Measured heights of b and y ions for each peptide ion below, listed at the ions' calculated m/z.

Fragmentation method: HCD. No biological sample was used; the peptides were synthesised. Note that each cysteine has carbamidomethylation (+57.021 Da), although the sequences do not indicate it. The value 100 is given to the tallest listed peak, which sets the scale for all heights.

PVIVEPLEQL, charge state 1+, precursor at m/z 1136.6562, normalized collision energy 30
```text
x: 599.340, y: 100.0, assignment: y5;
x: 310.213, y: 59.0, assignment: b3;
x: 197.128, y: 43.0, assignment: b2;
x: 538.324, y: 41.0, assignment: b5;
x: 409.281, y: 30.0, assignment: b4;
x: 260.160, y: 12.0, assignment: y2;
x: 635.376, y: 10.0, assignment: b6;
x: 389.203, y: 9.0, assignment: y3;
x: 728.383, y: 8.0, assignment: y6;
x: 877.503, y: 8.0, assignment: b8;
x: 748.460, y: 7.0, assignment: b7;
x: 1005.562, y: 4.0, assignment: b9;
x: 502.287, y: 2.0, assignment: y4;
x: 132.102, y: 1.0, assignment: y1
```

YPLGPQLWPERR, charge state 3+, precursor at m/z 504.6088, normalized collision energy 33
```text
x: 569.809, y: 100.0, assignment: y9(2+);
x: 626.352, y: 99.0, assignment: y10(2+);
x: 674.878, y: 54.0, assignment: y11(2+);
x: 541.299, y: 17.0, assignment: y8(2+);
x: 331.220, y: 8.0, assignment: y2;
x: 261.123, y: 7.0, assignment: b2;
x: 557.315, y: 7.0, assignment: y4;
x: 175.119, y: 6.0, assignment: y1;
x: 166.114, y: 4.0, assignment: y2(2+);
x: 279.161, y: 2.0, assignment: y4(2+);
x: 743.395, y: 2.0, assignment: y5;
x: 372.201, y: 1.0, assignment: y5(2+);
x: 428.743, y: 1.0, assignment: y6(2+);
x: 431.229, y: 1.0, assignment: b4
```

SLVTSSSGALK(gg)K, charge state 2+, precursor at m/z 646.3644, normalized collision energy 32
```text
x: 992.537, y: 100.0, assignment: y9;
x: 201.123, y: 95.0, assignment: b2;
x: 891.489, y: 55.0, assignment: y8;
x: 804.457, y: 34.0, assignment: y7;
x: 1091.605, y: 27.0, assignment: y10;
x: 389.251, y: 25.0, assignment: y2;
x: 717.425, y: 20.0, assignment: y6;
x: 630.393, y: 19.0, assignment: y5;
x: 300.192, y: 18.0, assignment: b3;
x: 502.335, y: 13.0, assignment: y3;
x: 147.113, y: 8.0, assignment: y1;
x: 401.239, y: 7.0, assignment: b4;
x: 546.306, y: 6.0, assignment: y10(2+);
x: 573.372, y: 6.0, assignment: y4;
x: 496.772, y: 4.0, assignment: y9(2+);
x: 488.271, y: 2.0, assignment: b5
```

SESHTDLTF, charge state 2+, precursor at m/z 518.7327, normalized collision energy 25
```text
x: 166.086, y: 100.0, assignment: y1;
x: 871.379, y: 64.0, assignment: b8;
x: 770.332, y: 54.0, assignment: b7;
x: 267.134, y: 32.0, assignment: y2;
x: 657.247, y: 15.0, assignment: b6;
x: 436.193, y: 14.0, assignment: b8(2+);
x: 217.082, y: 5.0, assignment: b2;
x: 542.221, y: 4.0, assignment: b5;
x: 820.384, y: 4.0, assignment: y7;
x: 385.669, y: 3.0, assignment: b7(2+);
x: 441.173, y: 3.0, assignment: b4
```

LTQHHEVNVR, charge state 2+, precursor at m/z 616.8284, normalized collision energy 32
```text
x: 753.400, y: 100.0, assignment: y6;
x: 616.341, y: 80.0, assignment: y5;
x: 445.733, y: 51.0, assignment: y7(2+);
x: 560.286, y: 46.0, assignment: y9(2+);
x: 890.459, y: 43.0, assignment: y7;
x: 377.204, y: 23.0, assignment: y6(2+);
x: 487.299, y: 20.0, assignment: y4;
x: 175.119, y: 17.0, assignment: y1;
x: 480.257, y: 16.0, assignment: b4;
x: 509.762, y: 11.0, assignment: y8(2+);
x: 1018.518, y: 10.0, assignment: y8;
x: 746.358, y: 9.0, assignment: b6;
x: 388.230, y: 8.0, assignment: y3;
x: 1058.538, y: 7.0, assignment: b9;
x: 845.426, y: 5.0, assignment: b7;
x: 959.469, y: 4.0, assignment: b8
```

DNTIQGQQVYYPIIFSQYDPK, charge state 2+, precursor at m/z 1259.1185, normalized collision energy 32
```text
x: 244.166, y: 100.0, assignment: y2;
x: 1207.636, y: 96.0, assignment: y10;
x: 331.125, y: 86.0, assignment: b3;
x: 884.415, y: 46.0, assignment: y7;
x: 885.406, y: 45.0, assignment: b8;
x: 230.077, y: 42.0, assignment: b2;
x: 1370.699, y: 40.0, assignment: y11;
x: 1633.822, y: 39.0, assignment: b14;
x: 1533.762, y: 33.0, assignment: y12;
x: 737.346, y: 27.0, assignment: y6;
x: 997.499, y: 24.0, assignment: y8;
x: 444.209, y: 19.0, assignment: b4;
x: 757.348, y: 18.0, assignment: b7;
x: 522.256, y: 16.0, assignment: y4;
x: 572.267, y: 15.0, assignment: b5;
x: 147.113, y: 14.0, assignment: y1;
x: 984.474, y: 13.0, assignment: b9
```

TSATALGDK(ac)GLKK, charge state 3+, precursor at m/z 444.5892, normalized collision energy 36
```text
x: 787.467, y: 100.0, assignment: y7;
x: 900.551, y: 45.0, assignment: y8;
x: 615.419, y: 41.0, assignment: y5;
x: 450.779, y: 32.0, assignment: y8(2+);
x: 971.588, y: 25.0, assignment: y9;
x: 189.087, y: 22.0, assignment: b2;
x: 275.208, y: 22.0, assignment: y2;
x: 445.313, y: 20.0, assignment: y4;
x: 147.113, y: 19.0, assignment: y1;
x: 730.446, y: 14.0, assignment: y6;
x: 394.237, y: 12.0, assignment: y7(2+);
x: 260.124, y: 11.0, assignment: b3;
x: 486.298, y: 11.0, assignment: y9(2+);
x: 308.213, y: 10.0, assignment: y5(2+);
x: 388.292, y: 5.0, assignment: y3;
x: 536.822, y: 5.0, assignment: y10(2+);
x: 1072.636, y: 3.0, assignment: y10
```